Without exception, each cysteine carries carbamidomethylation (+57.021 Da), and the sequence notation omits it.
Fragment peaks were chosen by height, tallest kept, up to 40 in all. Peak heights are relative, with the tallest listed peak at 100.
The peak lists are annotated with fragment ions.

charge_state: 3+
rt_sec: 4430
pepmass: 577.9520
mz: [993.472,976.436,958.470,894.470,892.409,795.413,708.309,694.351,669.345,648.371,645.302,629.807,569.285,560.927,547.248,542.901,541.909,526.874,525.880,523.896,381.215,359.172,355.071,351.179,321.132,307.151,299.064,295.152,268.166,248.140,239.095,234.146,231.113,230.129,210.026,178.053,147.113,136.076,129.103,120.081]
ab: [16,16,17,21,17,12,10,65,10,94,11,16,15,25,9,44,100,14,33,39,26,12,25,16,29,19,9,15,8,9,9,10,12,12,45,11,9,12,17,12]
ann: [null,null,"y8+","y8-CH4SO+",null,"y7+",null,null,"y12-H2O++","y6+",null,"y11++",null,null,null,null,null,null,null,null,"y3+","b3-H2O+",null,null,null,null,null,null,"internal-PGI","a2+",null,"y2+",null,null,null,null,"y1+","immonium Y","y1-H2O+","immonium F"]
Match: QFTPDGKYM(+15.99)PGIFSK (99%)
Modifications: oxidation on M9 | Backbone bonds with an ion: 7 of 14 | Measured neutral mass: 1730.834 Da | Order not shown by the fragments: Q1-P4, D5-K7, P10-I12

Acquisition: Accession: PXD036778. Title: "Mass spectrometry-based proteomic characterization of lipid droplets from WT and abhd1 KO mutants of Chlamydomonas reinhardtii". Sample from Chlamydomonas reinhardtii. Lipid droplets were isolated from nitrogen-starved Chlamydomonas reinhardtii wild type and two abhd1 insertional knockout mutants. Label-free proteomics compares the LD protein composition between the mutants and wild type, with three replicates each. The sample: material: isolated lipid droplets; treatment: nitrogen starvation; genotype: abhd1-2 knockout. The digesting enzyme was trypsin. The mass spectrometer was Q Exactive HF.